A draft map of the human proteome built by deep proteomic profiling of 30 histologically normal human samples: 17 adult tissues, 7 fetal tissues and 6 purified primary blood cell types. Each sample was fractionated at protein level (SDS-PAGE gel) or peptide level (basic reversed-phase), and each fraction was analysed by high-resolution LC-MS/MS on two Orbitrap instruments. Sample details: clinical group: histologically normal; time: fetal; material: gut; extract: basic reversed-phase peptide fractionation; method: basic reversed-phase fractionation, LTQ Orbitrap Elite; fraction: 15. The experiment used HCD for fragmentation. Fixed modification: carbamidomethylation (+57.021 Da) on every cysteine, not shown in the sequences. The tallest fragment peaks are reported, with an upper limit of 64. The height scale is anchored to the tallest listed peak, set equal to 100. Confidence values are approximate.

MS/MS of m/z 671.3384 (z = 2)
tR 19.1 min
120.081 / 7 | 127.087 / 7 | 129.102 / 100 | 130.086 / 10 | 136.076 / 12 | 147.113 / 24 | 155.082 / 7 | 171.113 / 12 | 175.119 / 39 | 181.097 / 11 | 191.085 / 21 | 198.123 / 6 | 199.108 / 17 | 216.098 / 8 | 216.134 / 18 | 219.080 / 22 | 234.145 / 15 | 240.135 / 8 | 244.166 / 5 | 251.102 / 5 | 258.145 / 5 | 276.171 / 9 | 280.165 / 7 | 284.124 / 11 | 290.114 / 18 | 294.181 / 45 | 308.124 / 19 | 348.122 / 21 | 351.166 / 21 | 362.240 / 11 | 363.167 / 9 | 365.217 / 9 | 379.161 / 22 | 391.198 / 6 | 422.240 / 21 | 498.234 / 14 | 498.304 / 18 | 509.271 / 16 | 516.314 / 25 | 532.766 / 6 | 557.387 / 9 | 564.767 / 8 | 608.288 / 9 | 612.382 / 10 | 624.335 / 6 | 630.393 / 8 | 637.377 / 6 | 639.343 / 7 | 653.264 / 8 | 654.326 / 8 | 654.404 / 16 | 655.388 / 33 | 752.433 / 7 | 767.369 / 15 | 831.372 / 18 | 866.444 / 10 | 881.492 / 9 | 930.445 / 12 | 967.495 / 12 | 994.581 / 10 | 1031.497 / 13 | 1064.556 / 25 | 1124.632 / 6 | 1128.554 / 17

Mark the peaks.
y1 +K 147.113 | y2 +S 234.145 | y3 +K 362.240 | y5 +FD 624.335 | y6 +K 752.433 | b2 +M(ox)A 219.080 | b3 +E 348.122 | y1-H2O 129.102 | y1-NH3 130.086 | y2-H2O 216.134 | b2-CH4SO 155.082 | b3-CH4SO 284.124 | b6-NH3(2+) 351.166 | a2 191.085 | precursor-CH4SO(2+) 639.343 | imm(F) 120.081

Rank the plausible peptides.
#1 M(ox)AEIEKFDKSK | near certain

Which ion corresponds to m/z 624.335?
The ion observed at m/z 624.335 is y5. It represents the last 5 residues (FDKSK), charge 1+.